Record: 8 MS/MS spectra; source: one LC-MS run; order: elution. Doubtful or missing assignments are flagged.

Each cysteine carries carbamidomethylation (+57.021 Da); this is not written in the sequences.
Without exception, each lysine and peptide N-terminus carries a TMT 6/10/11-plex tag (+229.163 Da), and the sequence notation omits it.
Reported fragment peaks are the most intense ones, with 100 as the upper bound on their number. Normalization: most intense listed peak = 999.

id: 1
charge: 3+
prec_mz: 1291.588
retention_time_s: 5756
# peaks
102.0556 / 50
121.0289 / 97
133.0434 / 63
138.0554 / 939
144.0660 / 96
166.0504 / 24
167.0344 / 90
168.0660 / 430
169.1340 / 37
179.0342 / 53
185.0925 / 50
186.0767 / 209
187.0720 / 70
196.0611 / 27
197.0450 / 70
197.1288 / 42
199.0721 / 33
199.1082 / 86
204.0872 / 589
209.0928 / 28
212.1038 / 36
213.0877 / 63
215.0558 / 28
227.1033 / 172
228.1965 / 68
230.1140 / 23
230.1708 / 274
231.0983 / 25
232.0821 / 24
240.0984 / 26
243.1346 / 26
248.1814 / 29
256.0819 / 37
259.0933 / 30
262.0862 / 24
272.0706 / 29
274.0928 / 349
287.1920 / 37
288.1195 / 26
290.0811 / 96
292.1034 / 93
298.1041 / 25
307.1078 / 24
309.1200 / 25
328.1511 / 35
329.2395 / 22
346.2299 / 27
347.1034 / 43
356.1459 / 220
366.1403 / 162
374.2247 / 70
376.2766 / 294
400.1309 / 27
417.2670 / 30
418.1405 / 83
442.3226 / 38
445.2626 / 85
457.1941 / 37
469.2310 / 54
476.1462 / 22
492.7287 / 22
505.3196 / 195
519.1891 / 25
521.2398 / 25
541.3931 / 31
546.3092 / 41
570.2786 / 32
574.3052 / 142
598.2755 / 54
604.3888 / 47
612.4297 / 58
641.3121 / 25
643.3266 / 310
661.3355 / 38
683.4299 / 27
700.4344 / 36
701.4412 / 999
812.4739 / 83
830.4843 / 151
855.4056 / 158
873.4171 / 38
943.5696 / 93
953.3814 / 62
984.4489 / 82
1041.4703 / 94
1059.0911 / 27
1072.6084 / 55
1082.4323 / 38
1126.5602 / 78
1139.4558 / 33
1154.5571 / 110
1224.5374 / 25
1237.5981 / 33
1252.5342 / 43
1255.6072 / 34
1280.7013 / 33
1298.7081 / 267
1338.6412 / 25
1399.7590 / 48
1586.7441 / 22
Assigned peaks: y(1) = 376.2766; y(2) = 505.3196; y(3) = 604.3888; y(4) = 701.4412; y(5) = 830.4843; y(6) = 943.5696; y(7) = 1072.6084; y(9) = 1298.7081; y(10) = 1399.7590; b(1) = 287.1920; b(2) = 374.2247; b(3) = 445.2626; b(4) = 574.3052; b(7) = 953.3814; b(8) = 1082.4323; b(9) = 1139.4558; b(10) = 1252.5342; y(4)-18 = 683.4299; y(5)-18 = 812.4739; y(9)-18 = 1280.7013; b(5)-98 = 643.3266; b(7)-98 = 855.4056; b(8)-98 = 984.4489; b(9)-98 = 1041.4703; b(10)-98 = 1154.5571; b(11)-98 = 1255.6072; b(14)-98 = 1586.7441; a(2) = 346.2299; a(3) = 417.2670; a(4) = 546.3092; a(10) = 1224.5374; internal-SAE = 288.1195; internal-TPE = 328.1511; internal-GEC = 347.1034; internal-PEE = 356.1459; internal-CEQ-18 = 400.1309; internal-CEQ = 418.1405; internal-TPEE = 457.1941; internal-PEEL = 469.2310; internal-EGEC = 476.1462; internal-CEQT = 519.1891; internal-PEELE = 598.2755; immonium E = 102.0556; immonium C(cam) = 133.0434; cleaved tag = 230.1708
ID: GSAES[Phospho]PDEGITTTEGEGECEQTPEELEPVEK
Posterior probability: 99%
Formula: C151[13C]8H253N36[15N]2O69PS
Neutral mass: 3871.742 Da

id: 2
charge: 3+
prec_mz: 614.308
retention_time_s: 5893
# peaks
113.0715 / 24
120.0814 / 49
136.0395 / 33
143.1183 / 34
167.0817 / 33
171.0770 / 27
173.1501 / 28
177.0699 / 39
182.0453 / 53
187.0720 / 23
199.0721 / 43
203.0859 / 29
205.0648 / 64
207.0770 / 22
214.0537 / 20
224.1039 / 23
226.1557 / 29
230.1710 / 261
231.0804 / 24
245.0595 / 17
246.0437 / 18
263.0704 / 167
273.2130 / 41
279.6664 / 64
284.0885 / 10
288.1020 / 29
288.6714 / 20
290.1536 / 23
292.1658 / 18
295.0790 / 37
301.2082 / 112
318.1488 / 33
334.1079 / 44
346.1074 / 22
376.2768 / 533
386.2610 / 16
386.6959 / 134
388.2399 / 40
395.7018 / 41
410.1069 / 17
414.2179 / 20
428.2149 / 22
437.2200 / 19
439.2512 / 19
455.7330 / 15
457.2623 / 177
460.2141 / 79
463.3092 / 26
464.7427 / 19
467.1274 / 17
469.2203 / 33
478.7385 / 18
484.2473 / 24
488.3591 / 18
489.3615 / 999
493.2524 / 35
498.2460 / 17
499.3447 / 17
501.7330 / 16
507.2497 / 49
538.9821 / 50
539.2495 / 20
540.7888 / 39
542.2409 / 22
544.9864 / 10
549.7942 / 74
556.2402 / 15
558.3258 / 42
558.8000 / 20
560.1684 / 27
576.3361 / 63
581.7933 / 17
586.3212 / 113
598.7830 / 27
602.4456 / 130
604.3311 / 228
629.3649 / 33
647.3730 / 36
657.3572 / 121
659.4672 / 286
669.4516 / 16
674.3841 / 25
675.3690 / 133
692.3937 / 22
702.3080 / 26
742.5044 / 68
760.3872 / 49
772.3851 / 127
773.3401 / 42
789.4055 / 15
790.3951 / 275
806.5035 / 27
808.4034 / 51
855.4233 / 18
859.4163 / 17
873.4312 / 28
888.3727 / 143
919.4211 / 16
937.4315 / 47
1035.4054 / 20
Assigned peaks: y(1) = 376.2768; y(2) = 489.3615; y(3) = 602.4456; y(4) = 659.4672; y(5) = 806.5035; b(1) = 301.2082; b(2) = 388.2399; b(4) = 702.3080; b(5) = 773.3401; b(6) = 888.3727; b(7) = 1035.4054; y(5)-64 = 742.5044; b(3)-98 = 457.2623; b(4)-98 = 604.3311; b(5)-98 = 675.3690; b(6)-98 = 790.3951; b(7)-98 = 937.4315; a(1) = 273.2130; internal-M[Oxidation]G-28 = 177.0699; internal-AD = 187.0720; internal-M[Oxidation]G = 205.0648; internal-DM[Oxidation] = 263.0704; internal-M[Oxidation]M[Oxidation] = 295.0790; internal-M[Oxidation]GI = 318.1488; internal-ADM[Oxidation] = 334.1079; internal-DM[Oxidation]M[Oxidation] = 410.1069; internal-DM[Oxidation]M[Oxidation]G = 467.1274; immonium F = 120.0814; cleaved tag = 230.1710
ID: ASS[Phospho]FADM[Oxidation]M[Oxidation]GILK
Posterior probability: 95%
Formula: C71[13C]8H132N15[15N]2O26PS2
Neutral mass: 1839.902 Da

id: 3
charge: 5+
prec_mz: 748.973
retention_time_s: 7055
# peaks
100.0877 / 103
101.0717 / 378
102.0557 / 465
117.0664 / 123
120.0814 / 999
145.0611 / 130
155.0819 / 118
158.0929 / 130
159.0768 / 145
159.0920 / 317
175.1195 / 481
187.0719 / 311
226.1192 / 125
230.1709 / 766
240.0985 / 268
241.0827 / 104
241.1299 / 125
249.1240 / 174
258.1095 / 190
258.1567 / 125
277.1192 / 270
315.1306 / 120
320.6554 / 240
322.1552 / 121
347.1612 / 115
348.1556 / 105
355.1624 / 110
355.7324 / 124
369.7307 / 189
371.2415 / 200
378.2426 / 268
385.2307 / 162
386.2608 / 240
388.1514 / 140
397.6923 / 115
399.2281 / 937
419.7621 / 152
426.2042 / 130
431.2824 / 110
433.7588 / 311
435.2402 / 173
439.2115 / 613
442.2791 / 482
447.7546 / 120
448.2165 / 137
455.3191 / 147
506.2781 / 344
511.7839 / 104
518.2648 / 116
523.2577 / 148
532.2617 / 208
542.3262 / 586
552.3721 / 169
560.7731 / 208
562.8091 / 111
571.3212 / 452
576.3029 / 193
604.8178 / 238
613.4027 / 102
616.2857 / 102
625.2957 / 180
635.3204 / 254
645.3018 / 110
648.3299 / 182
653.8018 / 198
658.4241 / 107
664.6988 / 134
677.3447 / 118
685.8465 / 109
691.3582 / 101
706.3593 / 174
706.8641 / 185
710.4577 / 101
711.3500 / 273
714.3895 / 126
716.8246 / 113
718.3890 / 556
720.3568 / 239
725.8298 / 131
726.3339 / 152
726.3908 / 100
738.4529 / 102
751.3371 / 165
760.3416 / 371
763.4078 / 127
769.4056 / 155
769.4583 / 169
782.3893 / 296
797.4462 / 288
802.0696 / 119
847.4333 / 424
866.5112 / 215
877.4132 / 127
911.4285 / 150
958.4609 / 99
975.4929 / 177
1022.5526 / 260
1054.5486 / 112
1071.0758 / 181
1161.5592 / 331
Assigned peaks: y(1) = 175.1195; y(2) = 322.1552; y(3) = 435.2402; y(4) = 506.2781; y(5) = 635.3204; y(6) = 782.3893; y(7) = 911.4285; b(3)(2+) = 320.6554; b(5)(2+) = 397.6923; b(6)(2+) = 448.2165; b(8)(2+) = 532.2617; b(9)(2+) = 560.7731; b(10)(2+) = 625.2957; b(11)(2+) = 653.8018; b(13)(2+) = 725.8298; y(1)-17 = 158.0929; y(2)-64 = 258.1567; y(3)-64 = 371.2415; y(4)-64 = 442.2791; y(5)-64 = 571.3212; y(6)-64 = 718.3890; y(7)-64 = 847.4333; y(8)-64 = 975.4929; y(10)-64 = 1161.5592; b(3)-98 = 542.3262; b(6)-98 = 797.4462; b(6)-18 = 877.4132; b(6)-98(2+) = 399.2281; b(6)-18(2+) = 439.2115; b(7)-98(2+) = 447.7546; b(8)-18(2+) = 523.2577; b(9)-98 = 1022.5526; b(9)-98(2+) = 511.7839; b(10)-98(2+) = 576.3029; b(10)-18(2+) = 616.2857; b(11)-98(2+) = 604.8178; b(12)-98(2+) = 648.3299; b(13)-18(2+) = 716.8246; b(14)-98(2+) = 720.3568; b(14)-18(2+) = 760.3416; internal-GS-28 = 117.0664; internal-GS = 145.0611; internal-PG = 155.0819; internal-GT = 159.0768; internal-GE = 187.0719; internal-PAG = 226.1192; internal-EQ-18 = 240.0985; internal-EF-28 = 249.1240; internal-EQ = 258.1095; internal-EF = 277.1192; internal-GEQ = 315.1306; internal-FEA = 348.1556; internal-PAGE = 355.1624; internal-PK = 455.3191; internal-PPK = 552.3721; internal-PPKW = 738.4529; internal-PKWQ = 769.4583; internal-PPKWQ = 866.5112; immonium Q = 101.0717; immonium E = 102.0557; immonium F = 120.0814; immonium W = 159.0920; cleaved tag = 230.1709; b(13)(2+) 13C = 726.3339
ID: SRS[Phospho]PGTPAGEGSGSPPKWQIGEQEFEALM[Oxidation]R
Posterior probability: 75%
Alternatives: S[Phospho]RSPGTPAGEGSGSPPKWQIGEQEFEALM[Oxidation]R (confidence 25%)
Localization is not certain.
Neutral mass: 3739.829 Da

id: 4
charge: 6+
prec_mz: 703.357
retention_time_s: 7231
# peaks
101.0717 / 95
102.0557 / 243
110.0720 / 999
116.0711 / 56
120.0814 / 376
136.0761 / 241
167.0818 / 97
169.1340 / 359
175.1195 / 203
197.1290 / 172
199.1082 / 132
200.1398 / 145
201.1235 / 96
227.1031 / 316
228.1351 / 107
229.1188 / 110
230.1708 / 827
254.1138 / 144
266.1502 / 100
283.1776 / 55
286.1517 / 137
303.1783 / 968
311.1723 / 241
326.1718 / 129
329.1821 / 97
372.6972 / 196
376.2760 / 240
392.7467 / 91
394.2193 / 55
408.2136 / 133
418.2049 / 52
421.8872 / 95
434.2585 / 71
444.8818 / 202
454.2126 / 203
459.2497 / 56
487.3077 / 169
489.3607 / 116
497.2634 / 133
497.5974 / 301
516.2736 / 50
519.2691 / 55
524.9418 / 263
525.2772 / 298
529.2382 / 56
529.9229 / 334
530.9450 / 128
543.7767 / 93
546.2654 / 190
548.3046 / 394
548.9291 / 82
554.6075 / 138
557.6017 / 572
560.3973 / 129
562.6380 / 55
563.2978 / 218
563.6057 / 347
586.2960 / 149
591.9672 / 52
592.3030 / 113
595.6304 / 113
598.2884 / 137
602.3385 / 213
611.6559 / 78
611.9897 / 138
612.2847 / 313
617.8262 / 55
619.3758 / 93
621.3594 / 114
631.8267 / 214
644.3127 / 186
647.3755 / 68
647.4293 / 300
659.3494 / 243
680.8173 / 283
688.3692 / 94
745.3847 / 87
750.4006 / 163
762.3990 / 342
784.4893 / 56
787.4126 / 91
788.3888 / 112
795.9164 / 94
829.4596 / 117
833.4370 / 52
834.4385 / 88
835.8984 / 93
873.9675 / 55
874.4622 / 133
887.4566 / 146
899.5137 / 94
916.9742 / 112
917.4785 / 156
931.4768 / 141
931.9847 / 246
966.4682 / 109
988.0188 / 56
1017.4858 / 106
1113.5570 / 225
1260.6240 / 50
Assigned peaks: y(1) = 175.1195; y(2) = 303.1783; y(3) = 418.2049; y(4) = 546.2654; y(5) = 659.3494; y(6) = 788.3888; y(7) = 887.4566; y(9) = 1113.5570; y(10) = 1260.6240; y(12)(2+) = 873.9675; y(13)(2+) = 931.4768; y(14)(2+) = 988.0188; y(17)(3+) = 762.3990; b(9)(2+) = 612.2847; b(10)(2+) = 680.8173; b(10)(3+) = 454.2126; b(12)(3+) = 529.9229; b(13)(3+) = 563.6057; b(15)(3+) = 644.3127; y(2)-17 = 286.1517; y(4)-17 = 529.2382; b(4)-98(2+) = 329.1821; b(5)-98(2+) = 372.6972; b(6)-98(2+) = 408.2136; b(9)-98(2+) = 563.2978; b(10)-98(2+) = 631.8267; b(11)-98(2+) = 688.3692; b(12)-98(2+) = 745.3847; b(13)-98(2+) = 795.9164; b(13)-18(2+) = 835.8984; b(15)-98(2+) = 916.9742; internal-PV-28 = 169.1340; internal-PV = 197.1290; internal-EP-28 = 199.1082; internal-IN-28 = 200.1398; internal-ID-28 = 201.1235; internal-EP = 227.1031; internal-IN = 228.1351; internal-ID = 229.1188; internal-PNV = 311.1723; internal-EPV = 326.1718; internal-EK = 487.3077; internal-DEK = 602.3385; immonium Q = 101.0717; immonium E = 102.0557; immonium H = 110.0720; immonium F = 120.0814; cleaved tag = 230.1708; b(15)-98(2+) 13C = 917.4785; y(13)(2+) 13C = 931.9847
ID: DRSS[Phospho]SAPNVHINTIEPVNIDEKFPEVELQDQR
Posterior probability: 50%
Alternatives: DRS[Phospho]SSAPNVHINTIEPVNIDEKFPEVELQDQR (confidence 30%); DRSSS[Phospho]APNVHINTIEPVNIDEKFPEVELQDQR (confidence 20%)
Localization is not certain.
Neutral mass: 4214.098 Da

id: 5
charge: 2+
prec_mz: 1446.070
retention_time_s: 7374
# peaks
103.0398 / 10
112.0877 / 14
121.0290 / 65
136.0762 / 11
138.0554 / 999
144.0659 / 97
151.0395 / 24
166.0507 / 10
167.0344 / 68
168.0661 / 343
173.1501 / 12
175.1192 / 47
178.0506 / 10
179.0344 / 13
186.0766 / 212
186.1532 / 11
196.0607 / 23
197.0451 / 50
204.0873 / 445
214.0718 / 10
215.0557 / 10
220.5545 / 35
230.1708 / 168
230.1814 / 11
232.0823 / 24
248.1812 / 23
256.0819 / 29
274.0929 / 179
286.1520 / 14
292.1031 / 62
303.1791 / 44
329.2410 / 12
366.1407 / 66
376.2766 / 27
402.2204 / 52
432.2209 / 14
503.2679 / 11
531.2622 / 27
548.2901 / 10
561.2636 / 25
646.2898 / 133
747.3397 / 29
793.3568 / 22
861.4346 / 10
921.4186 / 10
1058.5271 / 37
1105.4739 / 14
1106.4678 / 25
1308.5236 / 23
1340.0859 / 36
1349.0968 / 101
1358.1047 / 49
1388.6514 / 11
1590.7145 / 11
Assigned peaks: y(1) = 175.1192; y(2) = 303.1791; y(3) = 432.2209; y(4) = 561.2636; y(5) = 747.3397; y(8) = 1058.5271; b(2) = 402.2204; b(3) = 531.2622; b(4) = 646.2898; b(5) = 793.3568; b(6) = 921.4186; y(2)-17 = 286.1520; y(11)-98 = 1388.6514; y(13)-98 = 1590.7145; b(8)-98 = 1105.4739; a(3) = 503.2679; immonium R-17 = 112.0877; cleaved tag = 230.1708
ID: GDEDFQS[Phospho]DSDS[Phospho]FNPTLWEEQR
Posterior probability: 70%
Alternatives: GDEDFQS[Phospho]DS[Phospho]DSFNPTLWEEQR (confidence 15%)
Localization is not certain.
Neutral mass: 2890.125 Da

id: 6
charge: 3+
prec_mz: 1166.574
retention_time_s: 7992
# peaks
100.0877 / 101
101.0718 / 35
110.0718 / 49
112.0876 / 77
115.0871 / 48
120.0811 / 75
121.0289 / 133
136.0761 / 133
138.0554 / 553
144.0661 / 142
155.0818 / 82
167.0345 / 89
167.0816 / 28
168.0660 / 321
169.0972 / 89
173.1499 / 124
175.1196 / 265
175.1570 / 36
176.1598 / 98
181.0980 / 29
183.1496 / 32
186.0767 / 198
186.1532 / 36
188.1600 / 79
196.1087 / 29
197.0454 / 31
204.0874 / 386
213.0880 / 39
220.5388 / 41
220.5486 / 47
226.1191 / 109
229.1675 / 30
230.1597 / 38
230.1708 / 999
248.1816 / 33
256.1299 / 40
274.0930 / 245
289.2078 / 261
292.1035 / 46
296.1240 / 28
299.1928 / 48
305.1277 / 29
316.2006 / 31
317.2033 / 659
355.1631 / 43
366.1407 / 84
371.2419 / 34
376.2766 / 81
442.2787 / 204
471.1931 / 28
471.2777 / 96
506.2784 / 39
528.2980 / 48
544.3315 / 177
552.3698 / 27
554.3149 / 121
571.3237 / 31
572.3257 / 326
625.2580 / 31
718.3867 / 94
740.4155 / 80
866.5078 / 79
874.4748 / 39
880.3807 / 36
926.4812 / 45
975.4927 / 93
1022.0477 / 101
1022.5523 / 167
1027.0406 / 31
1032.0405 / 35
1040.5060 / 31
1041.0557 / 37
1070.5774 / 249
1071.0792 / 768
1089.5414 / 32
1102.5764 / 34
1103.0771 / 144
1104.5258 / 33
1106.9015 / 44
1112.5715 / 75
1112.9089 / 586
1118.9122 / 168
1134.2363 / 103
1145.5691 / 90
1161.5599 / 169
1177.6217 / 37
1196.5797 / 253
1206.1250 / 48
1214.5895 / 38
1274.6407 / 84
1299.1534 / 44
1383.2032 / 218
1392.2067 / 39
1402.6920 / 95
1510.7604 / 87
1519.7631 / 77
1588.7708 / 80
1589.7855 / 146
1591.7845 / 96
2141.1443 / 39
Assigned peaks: y(1) = 175.1196; y(4) = 506.2784; y(16)(2+) = 1102.5764; y(18)(2+) = 1214.5895; b(1) = 317.2033; b(3) = 471.2777; b(4) = 572.3257; b(6) = 740.4155; b(8) = 926.4812; b(26)(2+) = 1588.7708; y(2)-17 = 305.1277; y(3)-64 = 371.2419; y(4)-64 = 442.2787; y(5)-64 = 571.3237; y(6)-64 = 718.3867; y(8)-64 = 975.4927; y(10)-64 = 1161.5599; y(11)-64 = 1274.6407; y(12)-64 = 1402.6920; y(16)-64(2+) = 1070.5774; b(4)-18 = 554.3149; b(12)-98 = 1196.5797; b(15)-98(2+) = 874.4748; b(23)-98(2+) = 1383.2032; a(1) = 289.2078; a(4) = 544.3315; internal-PAG = 226.1191; internal-PGT = 256.1299; internal-PAGE = 355.1631; internal-PPK = 552.3698; internal-PPKWQ = 866.5078; immonium Q = 101.0718; immonium R-17 = 112.0876; immonium F = 120.0811; cleaved tag = 230.1708
ID: SPGTPAGEGSGS[Phospho]PPKWQIGEQEFEALM[Oxidation]R
Posterior probability: 75%
Alternatives: SPGTPAGEGS[Phospho]GSPPKWQIGEQEFEALM[Oxidation]R (confidence 10%)
Localization is not certain.
Neutral mass: 3496.700 Da

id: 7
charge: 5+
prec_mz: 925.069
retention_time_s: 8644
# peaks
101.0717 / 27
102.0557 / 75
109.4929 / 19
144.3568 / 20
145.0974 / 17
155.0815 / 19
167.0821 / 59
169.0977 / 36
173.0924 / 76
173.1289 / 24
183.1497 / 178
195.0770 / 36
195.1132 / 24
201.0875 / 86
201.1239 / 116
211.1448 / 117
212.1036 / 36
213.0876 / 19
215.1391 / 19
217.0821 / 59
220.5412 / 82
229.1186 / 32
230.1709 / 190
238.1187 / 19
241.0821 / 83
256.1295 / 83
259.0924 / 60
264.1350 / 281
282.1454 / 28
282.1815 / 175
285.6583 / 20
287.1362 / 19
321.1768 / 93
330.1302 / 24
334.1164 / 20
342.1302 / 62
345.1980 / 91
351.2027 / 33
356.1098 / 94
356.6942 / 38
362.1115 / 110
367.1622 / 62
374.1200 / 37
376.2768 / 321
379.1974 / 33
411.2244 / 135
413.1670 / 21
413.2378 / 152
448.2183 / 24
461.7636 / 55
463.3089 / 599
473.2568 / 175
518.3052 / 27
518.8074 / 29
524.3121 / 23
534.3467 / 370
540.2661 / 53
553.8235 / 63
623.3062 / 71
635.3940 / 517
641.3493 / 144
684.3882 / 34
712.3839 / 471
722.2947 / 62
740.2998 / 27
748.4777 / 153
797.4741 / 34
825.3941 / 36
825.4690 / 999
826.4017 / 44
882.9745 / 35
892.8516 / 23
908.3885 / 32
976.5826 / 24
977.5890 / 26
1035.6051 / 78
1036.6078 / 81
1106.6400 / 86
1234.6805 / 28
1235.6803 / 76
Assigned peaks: y(1) = 376.2768; y(2) = 463.3089; y(3) = 534.3467; y(4) = 635.3940; y(5) = 748.4777; y(7) = 976.5826; y(9) = 1234.6805; b(1) = 345.1980; b(2) = 473.2568; b(4) = 641.3493; b(5) = 712.3839; b(6) = 825.4690; b(8) = 1035.6051; b(9) = 1106.6400; b(10) = 1235.6803; a(5) = 684.3882; a(6) = 797.4741; internal-TA-28 = 145.0974; internal-TA-18 = 155.0815; internal-PA = 169.0977; internal-TA = 173.0924; internal-TV-28 = 173.1289; internal-LP-28 = 183.1497; internal-PP = 195.1132; internal-AE = 201.0875; internal-TV = 201.1239; internal-LP = 211.1448; internal-LT = 215.1391; internal-SE = 217.0821; internal-VE = 229.1186; internal-SPA-18 = 238.1187; internal-EE-18 = 241.0821; internal-SPA = 256.1295; internal-EE = 259.0924; internal-PPS-18 = 264.1350; internal-PPS = 282.1454; internal-ALP = 282.1815; internal-TAN = 287.1362; internal-AEE = 330.1302; internal-EED-18 = 356.1098; internal-PPS[Phospho] = 362.1115; internal-EED = 374.1200; internal-PPPS = 379.1974; internal-PLAE = 411.2244; internal-PLAEE = 540.2661; immonium Q = 101.0717; immonium E = 102.0557; cleaved tag = 230.1709; y(7) 13C = 977.5890; b(8) 13C = 1036.6078
ID: DQPAALPLAEETANLPPS[Phospho]PPPSPASEQTATVEEDLLTASK
Posterior probability: 35%
Alternatives: DQPAALPLAEETANLPPSPPPS[Phospho]PASEQTATVEEDLLTASK (confidence 30%); DQPAALPLAEET[Phospho]ANLPPSPPPSPASEQTATVEEDLLTASK (confidence 5%); DQPAALPLAEETANLPPSPPPSPAS[Phospho]EQTATVEEDLLTASK (confidence 5%)
Localization is not certain.
Neutral mass: 4620.309 Da

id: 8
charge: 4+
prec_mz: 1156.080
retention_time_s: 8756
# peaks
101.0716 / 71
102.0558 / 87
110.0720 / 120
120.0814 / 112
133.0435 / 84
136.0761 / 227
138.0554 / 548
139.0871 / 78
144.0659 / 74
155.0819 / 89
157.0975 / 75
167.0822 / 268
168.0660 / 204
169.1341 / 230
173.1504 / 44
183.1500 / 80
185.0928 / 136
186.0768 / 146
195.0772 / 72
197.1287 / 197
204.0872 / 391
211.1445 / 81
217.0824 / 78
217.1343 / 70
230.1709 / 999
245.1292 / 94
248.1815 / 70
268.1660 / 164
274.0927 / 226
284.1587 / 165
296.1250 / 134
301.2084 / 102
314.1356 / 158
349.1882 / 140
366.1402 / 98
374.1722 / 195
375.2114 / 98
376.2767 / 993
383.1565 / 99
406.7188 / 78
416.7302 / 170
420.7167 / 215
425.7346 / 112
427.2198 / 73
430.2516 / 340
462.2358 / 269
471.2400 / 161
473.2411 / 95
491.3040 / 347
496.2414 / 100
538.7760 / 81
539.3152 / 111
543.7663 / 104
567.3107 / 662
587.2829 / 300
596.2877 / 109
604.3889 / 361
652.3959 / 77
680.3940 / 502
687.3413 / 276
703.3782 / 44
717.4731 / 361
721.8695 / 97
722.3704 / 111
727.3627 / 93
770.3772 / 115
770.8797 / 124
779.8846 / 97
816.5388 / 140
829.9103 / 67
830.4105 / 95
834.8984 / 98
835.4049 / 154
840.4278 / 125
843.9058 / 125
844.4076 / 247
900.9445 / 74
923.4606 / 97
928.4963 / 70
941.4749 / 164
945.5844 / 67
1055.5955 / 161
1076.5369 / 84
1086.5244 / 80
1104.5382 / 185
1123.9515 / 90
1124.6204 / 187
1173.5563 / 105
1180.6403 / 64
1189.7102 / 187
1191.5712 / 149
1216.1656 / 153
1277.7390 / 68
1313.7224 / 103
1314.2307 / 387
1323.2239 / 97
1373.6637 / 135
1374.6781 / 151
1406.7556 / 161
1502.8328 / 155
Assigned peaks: y(1) = 376.2767; y(2) = 491.3040; y(3) = 604.3889; y(4) = 717.4731; y(5) = 816.5388; y(6) = 945.5844; y(8) = 1189.7102; y(11) = 1502.8328; b(1) = 301.2084; b(2) = 430.2516; b(3) = 567.3107; b(3)(2+) = 284.1587; b(4) = 680.3940; b(5) = 840.4278; b(5)(2+) = 420.7167; b(6) = 941.4749; b(6)(2+) = 471.2400; b(7) = 1104.5382; b(8) = 1191.5712; b(8)(2+) = 596.2877; y(20)-98(2+) = 1313.7224; b(6)-18 = 923.4606; b(6)-18(2+) = 462.2358; b(7)-18 = 1086.5244; b(7)-18(2+) = 543.7663; b(8)-18 = 1173.5563; b(8)-18(2+) = 587.2829; b(10)-98(2+) = 687.3413; b(13)-98(2+) = 843.9058; a(3) = 539.3152; a(4) = 652.3959; a(7) = 1076.5369; internal-PS-28 = 157.0975; internal-PS-18 = 167.0822; internal-PV-28 = 169.1341; internal-LP-28 = 183.1500; internal-PS = 185.0928; internal-PV = 197.1287; internal-LP = 211.1445; internal-SE = 217.0824; internal-PF-28 = 217.1343; internal-PF = 245.1292; internal-PVA = 268.1660; internal-PSE-18 = 296.1250; internal-PSE = 314.1356; internal-PFE = 374.1722; internal-PSEL = 427.2198; internal-PFEV = 473.2411; immonium E = 102.0558; immonium H = 110.0720; immonium F = 120.0814; immonium C(cam) = 133.0435; immonium Y = 136.0761; cleaved tag = 230.1709; b(13)-98(2+) 13C = 844.4076
ID: AEHICTYSLS[Phospho]PSELPVASVEKDS[Phospho]PESPFEVIIDK
Posterior probability: 65%
Alternatives: AEHICTYSLS[Phospho]PSELPVAS[Phospho]VEKDSPESPFEVIIDK (confidence 20%); AEHICTYSLS[Phospho]PSELPVASVEKDSPES[Phospho]PFEVIIDK (confidence 5%)
Localization is not certain.
Neutral mass: 4620.291 Da

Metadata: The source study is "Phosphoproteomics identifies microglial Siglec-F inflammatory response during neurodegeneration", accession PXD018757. The sample analysed here came from Mus musculus. Phosphoproteomics of mouse models of neurodegeneration (CK-p25, 5XFAD, Tau P301S) in hippocampus and cortex, compared with wild-type or control mice. TMT-multiplexed peptides were enriched for phosphotyrosine, MAPK/CDK substrate motifs or global phosphopeptides. Sample conditions: method: TMT labelled, phosphopeptide enrichment, LC-MS/MS. The protein sample was treated with trypsin for digestion. Acquired with HCD fragmentation.